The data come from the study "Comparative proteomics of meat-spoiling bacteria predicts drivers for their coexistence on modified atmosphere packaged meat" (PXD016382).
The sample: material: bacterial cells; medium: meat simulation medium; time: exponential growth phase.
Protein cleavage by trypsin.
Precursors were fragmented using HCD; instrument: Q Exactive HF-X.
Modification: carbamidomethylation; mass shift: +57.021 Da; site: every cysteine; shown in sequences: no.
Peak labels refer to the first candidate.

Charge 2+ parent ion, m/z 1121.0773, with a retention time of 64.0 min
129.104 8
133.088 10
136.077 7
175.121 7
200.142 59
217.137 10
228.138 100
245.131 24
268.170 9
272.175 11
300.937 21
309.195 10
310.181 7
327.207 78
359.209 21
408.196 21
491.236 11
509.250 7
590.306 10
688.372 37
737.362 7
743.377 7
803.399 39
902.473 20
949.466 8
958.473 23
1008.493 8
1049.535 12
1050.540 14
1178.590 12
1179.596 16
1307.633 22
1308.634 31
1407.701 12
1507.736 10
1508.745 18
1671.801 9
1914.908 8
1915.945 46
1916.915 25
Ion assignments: y1 (175.12) | y2 (272.18) | y3 (359.21) | y6 (688.37) | y7 (803.40) | y8 (902.47) | y9 (1049.54) | y10 (1178.59) | y11 (1307.63) | y13 (1507.74) | b2 (228.14) | b3 (327.21) | y16-NH3++ (949.47) | b3-H2O (309.20) | b3-NH3 (310.18) | a2 (200.14) | internal-PF-CO (217.14) | internal-PF (245.13) | internal-PFY (408.20) | internal-PFYT (509.25) | internal-PFYTVE (737.36) | Imm-Y (136.08) | y9 M+1 (1050.54) | y10 M+1 (1179.60) | y11 M+1 (1308.63) | y13 M+1 (1508.75)
Best hit: NLVPFYTVEEFVN(deam)SLESPR (99%)
Formula: C103H153N23O33; Explained intensity: 75%; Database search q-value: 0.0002; Protein's organism: Brochothrix thermosphacta; Precursor neutral mass: 2240.140 Da; Order taken from the database: N1-L2, P4-Y6, T7-V8, S14-E16